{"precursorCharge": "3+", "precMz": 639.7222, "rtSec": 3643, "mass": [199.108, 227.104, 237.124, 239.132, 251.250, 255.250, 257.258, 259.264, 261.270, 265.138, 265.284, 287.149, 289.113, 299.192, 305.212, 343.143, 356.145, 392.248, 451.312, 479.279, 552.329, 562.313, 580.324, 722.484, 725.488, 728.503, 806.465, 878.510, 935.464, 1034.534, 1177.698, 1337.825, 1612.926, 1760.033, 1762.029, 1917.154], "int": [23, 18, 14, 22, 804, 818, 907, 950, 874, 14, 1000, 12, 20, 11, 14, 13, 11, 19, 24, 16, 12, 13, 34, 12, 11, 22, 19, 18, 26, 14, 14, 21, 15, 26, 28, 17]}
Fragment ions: y1 +K(+304.21) at 451.31 | y6 at 1337.83 | b1 +(+304.21)-S at 392.25 | b2 +S at 479.28 | b3 +T at 580.32 | b6 +PEE at 935.46 | b7 +V at 1034.53 | b3-H2O at 562.31 | a3 at 552.33 | precursor at 1917.15 | tag ion at 305.21
Proposed peptide: (+304.21)-SSTPEEVK(+304.21)K(+304.21) 0.90
PTMs: a TMTpro tag on the N-terminus, a TMTpro tag on K8 and a TMTpro tag on K9
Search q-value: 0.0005
Organism: Cricetulus griseus

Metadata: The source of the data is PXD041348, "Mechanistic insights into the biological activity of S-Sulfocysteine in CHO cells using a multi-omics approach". The sample material stems from Cricetulus griseus. Conditions of this sample: run type: fraction series; strain: CHO-K1 GS; material: cells; extract: tryptic peptides, high pH reversed-phase fraction; fraction: fraction 3. The protease here was trypsin. Acquisition was done on timsTOF Pro.